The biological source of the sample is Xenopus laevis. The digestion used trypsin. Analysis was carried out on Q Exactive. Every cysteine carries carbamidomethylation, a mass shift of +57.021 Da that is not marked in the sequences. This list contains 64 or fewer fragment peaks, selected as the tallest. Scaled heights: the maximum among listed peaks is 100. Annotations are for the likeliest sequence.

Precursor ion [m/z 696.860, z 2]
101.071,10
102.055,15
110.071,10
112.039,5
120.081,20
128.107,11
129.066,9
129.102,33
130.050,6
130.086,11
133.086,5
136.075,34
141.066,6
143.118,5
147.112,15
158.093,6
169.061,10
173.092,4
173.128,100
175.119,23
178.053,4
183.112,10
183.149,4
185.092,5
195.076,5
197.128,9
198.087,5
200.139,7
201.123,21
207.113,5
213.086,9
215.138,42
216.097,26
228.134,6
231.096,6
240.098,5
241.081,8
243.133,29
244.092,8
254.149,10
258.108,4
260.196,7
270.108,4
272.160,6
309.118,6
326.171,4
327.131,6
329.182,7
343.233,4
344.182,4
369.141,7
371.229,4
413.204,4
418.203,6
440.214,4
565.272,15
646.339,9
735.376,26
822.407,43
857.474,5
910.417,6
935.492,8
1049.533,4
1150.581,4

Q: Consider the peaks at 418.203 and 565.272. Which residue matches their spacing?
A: A residue mass of 147.068, that of phenylalanine (F), matches the observed gap of 147.069.

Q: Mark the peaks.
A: y1 +R (175.119) | y3 +NE (418.203) | y4 +F (565.272) | y6 +GL (735.376) | y7 +S (822.407) | y8 +L (935.492) | y9 +N (1049.533) | y10 +T (1150.581) | b2 +LE (243.133) | b3 +T (344.182) | y1-NH3 (158.093) | b3-H2O (326.171) | b4-H2O (440.214) | a2 (215.138) | int. TNL (329.182) | int. LSGL (371.229) | imm E (102.055) | imm F (120.081)

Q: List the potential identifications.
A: LETNLSGLFNER [99%]

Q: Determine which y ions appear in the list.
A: y1, y3, y4, y6, y7, y8, y9 and y10.

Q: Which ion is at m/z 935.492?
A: Ion y8 is the peak at m/z 935.492: the last 8 residues (LSGLFNER), charge 1+.

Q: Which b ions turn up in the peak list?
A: b2 and b3.